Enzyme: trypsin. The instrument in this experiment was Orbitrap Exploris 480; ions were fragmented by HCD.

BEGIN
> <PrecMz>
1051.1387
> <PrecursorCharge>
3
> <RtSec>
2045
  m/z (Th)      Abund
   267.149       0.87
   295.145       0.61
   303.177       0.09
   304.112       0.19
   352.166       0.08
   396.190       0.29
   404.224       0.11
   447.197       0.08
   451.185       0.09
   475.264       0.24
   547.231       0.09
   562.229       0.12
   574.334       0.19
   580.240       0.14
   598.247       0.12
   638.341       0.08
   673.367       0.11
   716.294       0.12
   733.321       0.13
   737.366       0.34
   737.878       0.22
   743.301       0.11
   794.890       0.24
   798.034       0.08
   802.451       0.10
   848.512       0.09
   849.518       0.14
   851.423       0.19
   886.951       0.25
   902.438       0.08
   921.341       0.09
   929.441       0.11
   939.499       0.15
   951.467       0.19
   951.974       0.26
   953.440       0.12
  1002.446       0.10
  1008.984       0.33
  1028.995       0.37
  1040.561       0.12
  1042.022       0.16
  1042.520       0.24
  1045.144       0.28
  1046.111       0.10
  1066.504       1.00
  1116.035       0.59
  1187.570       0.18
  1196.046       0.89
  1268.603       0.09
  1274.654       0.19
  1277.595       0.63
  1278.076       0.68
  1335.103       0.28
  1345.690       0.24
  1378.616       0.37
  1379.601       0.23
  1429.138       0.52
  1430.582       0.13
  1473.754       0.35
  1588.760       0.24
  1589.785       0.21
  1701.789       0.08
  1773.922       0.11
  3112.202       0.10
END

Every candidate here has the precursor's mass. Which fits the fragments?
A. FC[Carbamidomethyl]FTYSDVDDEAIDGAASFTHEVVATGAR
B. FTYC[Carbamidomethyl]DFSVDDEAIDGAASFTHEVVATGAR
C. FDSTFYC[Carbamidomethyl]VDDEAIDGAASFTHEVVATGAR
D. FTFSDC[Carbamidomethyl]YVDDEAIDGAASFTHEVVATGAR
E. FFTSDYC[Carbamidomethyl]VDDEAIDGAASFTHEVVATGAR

Chosen: E (FFTSDYC[Carbamidomethyl]VDDEAIDGAASFTHEVVATGAR). Totals of matched b and y ions: 20 for A, 20 for B, 24 for C, 25 for D and 28 for E.

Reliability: very high, 99%
Assigned peaks: 267.149 -> a2+ | 295.145 -> b2+ | 303.177 -> y3+ | 304.112 -> int. TSD | 396.190 -> b3+ | 404.224 -> y4+ | 451.185 -> int. FTSD | 475.264 -> y5+ | 574.334 -> y6+ | 580.240 -> b5-H2O+ | 598.247 -> b5+ | 737.366 -> y15++ | 743.301 -> b6-H2O+ | 794.890 -> y16++ | 802.451 -> y8+ | 851.423 -> y17++ | 886.951 -> y18++ | 921.341 -> b7+ | 939.499 -> y9+ | 951.467 -> y19++ | 951.974 -> y19++ isotope | 1008.984 -> y20++ | 1040.561 -> y10+ | 1045.144 -> prec-H2O+++ | 1066.504 -> y21++ | 1116.035 -> y22++ | 1196.046 -> y23++ | 1274.654 -> y12+ | 1277.595 -> y24++ | 1335.103 -> y25++ | 1345.690 -> y13+ | 1378.616 -> y26++ | 1429.138 -> y27++ | 1473.754 -> y15+ | 1588.760 -> y16+